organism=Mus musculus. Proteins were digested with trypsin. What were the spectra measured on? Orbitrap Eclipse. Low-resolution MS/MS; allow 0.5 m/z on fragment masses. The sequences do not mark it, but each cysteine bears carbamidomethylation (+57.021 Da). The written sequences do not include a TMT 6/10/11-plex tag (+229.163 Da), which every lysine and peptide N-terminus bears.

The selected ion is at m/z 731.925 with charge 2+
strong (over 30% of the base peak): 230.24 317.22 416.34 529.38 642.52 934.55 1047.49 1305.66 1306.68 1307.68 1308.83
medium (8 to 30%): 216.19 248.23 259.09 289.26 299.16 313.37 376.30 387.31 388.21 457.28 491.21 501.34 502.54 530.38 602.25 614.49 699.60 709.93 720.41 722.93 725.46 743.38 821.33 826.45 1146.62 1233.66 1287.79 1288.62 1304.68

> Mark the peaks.
m/z 259.09: y2-NH3
m/z 289.26: a1
m/z 317.22: b1
m/z 387.31: y3-NH3
m/z 388.21: a2
m/z 416.34: b2
m/z 491.21: y4
m/z 501.34: a3
m/z 529.38: b3
m/z 530.38: b3 isotope
m/z 602.25: y5-NH3
m/z 614.49: a4
m/z 642.52: b4
m/z 720.41: y6
m/z 722.93: precursor-H2O++
m/z 725.46: b5-H2O
m/z 743.38: b5
m/z 821.33: y7
m/z 826.45: b6-H2O
m/z 934.55: y8
m/z 1047.49: y9
m/z 1146.62: y10
m/z 1288.62: b10

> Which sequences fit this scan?
SVLLTTQSQTR
How sure: confident, 99%
Other contenders: none close